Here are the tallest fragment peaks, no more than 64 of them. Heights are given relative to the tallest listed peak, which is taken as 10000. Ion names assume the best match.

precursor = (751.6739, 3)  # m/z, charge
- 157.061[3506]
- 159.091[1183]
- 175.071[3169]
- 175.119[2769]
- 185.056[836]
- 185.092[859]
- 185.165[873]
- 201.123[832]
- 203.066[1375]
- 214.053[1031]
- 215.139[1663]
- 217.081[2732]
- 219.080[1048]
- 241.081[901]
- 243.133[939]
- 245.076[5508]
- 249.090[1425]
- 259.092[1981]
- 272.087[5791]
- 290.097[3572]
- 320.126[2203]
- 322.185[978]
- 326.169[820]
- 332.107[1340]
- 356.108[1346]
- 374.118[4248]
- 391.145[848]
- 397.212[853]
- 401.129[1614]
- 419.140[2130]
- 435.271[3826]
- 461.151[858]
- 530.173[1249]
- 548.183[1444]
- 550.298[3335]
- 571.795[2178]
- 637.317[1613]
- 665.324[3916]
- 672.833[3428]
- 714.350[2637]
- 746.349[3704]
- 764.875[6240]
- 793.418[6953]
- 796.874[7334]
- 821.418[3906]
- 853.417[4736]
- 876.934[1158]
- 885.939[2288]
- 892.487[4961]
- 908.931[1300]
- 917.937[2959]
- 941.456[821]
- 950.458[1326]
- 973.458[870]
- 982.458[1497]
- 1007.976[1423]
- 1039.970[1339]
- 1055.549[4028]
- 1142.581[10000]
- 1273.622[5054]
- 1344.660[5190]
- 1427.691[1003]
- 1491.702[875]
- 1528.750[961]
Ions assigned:
  175.119 y1 +R
  322.185 y2 +F
  435.271 y3 +I
  550.298 y4 +D
  665.324 y5 +D
  793.418 y6 +K
  397.212 y6^2
  892.487 y7 +V
  1055.549 y8 +Y
  1142.581 y9 +S
  571.795 y9^2
  1273.622 y10 +M
  637.317 y10^2
  1344.660 y11 +A
  672.833 y11^2
  1491.702 y12 +M[Oxidation]
  746.349 y12^2
  796.874 y13^2 +T
  853.417 y14^2 +L
  917.937 y15^2 +E
  982.458 y16^2 +E
  175.071 b2 +SS
  290.097 b3 +D
  419.140 b4 +E
  548.183 b5 +E
  1427.691 y12-64
  714.350 y12-64^2
  1528.750 y13-64
  764.875 y13-64^2
  821.418 y14-64^2
  885.939 y15-64^2
  908.931 y15-18^2
  950.458 y16-64^2
  973.458 y16-18^2
  157.061 b2-18
  272.087 b3-18
  401.129 b4-18
  530.173 b5-18
  391.145 a4
  185.056 internal SD-18
  203.066 internal SD
  215.139 internal LT
  217.081 internal DE-28
  219.080 internal M[Oxidation]A
  241.081 internal EE-18
  243.133 internal EL
  245.076 internal DE
  249.090 internal TM[Oxidation]
  259.092 internal EE
  320.126 internal TM[Oxidation]A
  332.107 internal SDE
  356.108 internal DEE-18
  374.118 internal DEE
  461.151 internal SDEE
Sequences that fit:
1) SSDEELTM[Oxidation]AMSYVKDDIFR, probability 0.99
Modified residues: oxidation on M8
Elemental formula: C95H149N23O36S2
Mass error: +1.0 ppm
Explained intensity: 94%
Bond coverage: 17 of 18
Protein: Sequestosome-1 (SQSTM1, Q13501)
Order not shown by the fragments: none

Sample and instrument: Material from Homo sapiens was analysed. Experimental condition: material: lung tissue; clinical group: lung adenocarcinoma tumor; method: nanoLC-MS/MS, Q Exactive Plus, data-dependent, label-free. Fragmentation | HCD.